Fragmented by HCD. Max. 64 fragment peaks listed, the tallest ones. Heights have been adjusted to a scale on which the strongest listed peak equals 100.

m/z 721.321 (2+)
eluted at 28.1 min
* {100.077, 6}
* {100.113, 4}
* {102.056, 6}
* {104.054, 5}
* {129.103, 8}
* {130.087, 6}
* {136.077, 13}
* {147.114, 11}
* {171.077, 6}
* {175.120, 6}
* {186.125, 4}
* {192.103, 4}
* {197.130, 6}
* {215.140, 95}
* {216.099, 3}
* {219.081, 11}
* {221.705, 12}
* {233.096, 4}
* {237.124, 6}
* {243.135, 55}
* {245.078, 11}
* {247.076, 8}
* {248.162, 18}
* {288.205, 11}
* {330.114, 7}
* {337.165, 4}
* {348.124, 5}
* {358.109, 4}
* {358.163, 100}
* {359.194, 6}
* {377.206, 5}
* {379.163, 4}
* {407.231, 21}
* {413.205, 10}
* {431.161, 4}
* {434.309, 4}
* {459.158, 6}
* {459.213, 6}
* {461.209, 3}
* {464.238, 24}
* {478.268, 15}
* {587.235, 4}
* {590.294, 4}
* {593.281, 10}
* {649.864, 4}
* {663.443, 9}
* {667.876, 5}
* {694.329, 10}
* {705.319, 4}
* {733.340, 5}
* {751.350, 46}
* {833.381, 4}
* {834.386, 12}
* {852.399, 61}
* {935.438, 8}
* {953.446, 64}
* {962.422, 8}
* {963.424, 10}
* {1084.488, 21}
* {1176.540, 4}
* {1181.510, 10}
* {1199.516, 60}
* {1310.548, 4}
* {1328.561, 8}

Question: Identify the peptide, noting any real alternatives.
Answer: LEDMTTGTESETK
Estimated confidence: very strong

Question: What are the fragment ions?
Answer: E immonium = 102.056, M immonium = 104.054, y1-H2O = 129.103, y1-NH3 = 130.087, y1 = 147.114, a2 = 215.140, int(DM-CO) = 219.081, int(MT) = 233.096, b2 = 243.135, int(ED) = 245.078, int(DM) = 247.076, y2 = 248.162, int(DMT-H2O) = 330.114, int(DMT) = 348.124, b3 = 358.163, y3-H2O = 359.194, y3 = 377.206, y4 = 464.238, y5 = 593.281, y6 = 694.329, y7-H2O = 733.340, y7 = 751.350, y8-H2O = 834.386, y8 = 852.399, y9-H2O = 935.438, y9 = 953.446, y10 = 1084.488, y11-H2O = 1181.510, y11 = 1199.516, y12-H2O = 1310.548, y12 = 1328.561

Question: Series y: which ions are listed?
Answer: y1, y2, y3, y4, y5, y6, y7, y8, y9, y10, y11 and y12.

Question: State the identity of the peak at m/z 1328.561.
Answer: The signal at m/z 1328.561 corresponds to y12, namely the last 12 residues (EDMTTGTESETK), charge 1+.